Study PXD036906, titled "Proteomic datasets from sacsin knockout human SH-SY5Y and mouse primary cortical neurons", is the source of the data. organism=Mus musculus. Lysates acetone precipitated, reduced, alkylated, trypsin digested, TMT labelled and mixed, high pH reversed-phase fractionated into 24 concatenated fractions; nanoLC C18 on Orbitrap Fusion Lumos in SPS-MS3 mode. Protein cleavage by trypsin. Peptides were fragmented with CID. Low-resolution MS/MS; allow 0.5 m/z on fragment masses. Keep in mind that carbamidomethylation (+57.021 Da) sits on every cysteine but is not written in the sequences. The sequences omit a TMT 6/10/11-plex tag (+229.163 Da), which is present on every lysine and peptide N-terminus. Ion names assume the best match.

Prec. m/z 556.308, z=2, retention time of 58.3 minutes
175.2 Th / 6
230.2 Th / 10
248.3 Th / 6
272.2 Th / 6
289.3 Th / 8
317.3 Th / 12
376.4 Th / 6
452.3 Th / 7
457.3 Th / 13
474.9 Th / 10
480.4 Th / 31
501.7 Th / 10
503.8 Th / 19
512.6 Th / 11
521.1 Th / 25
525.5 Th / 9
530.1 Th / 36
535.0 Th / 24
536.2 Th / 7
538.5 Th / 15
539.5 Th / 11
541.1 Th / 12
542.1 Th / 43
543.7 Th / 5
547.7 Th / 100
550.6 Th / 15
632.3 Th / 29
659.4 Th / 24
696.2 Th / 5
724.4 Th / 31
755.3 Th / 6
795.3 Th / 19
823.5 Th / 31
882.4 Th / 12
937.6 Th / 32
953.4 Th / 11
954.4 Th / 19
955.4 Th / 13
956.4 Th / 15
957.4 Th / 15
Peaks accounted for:
175.2 → y1+
272.2 → y2-NH3+
317.3 → b1+
452.3 → a2+
480.4 → b2+
547.7 → p-H2O++
632.3 → y5+
724.4 → b4+
795.3 → y6+
823.5 → b5+
937.6 → b6+
ID: SYPFVNR (99%)
Modified residues: only the fixed ones | Chemical formula: C49[13C]4H79N12[15N]O13 | Theoretical neutral mass: 1110.6025 Da | Intensity explained: 42% | Bonds covered: 5 of 6 | Organism: Mus musculus | Order taken from the database: P3-F4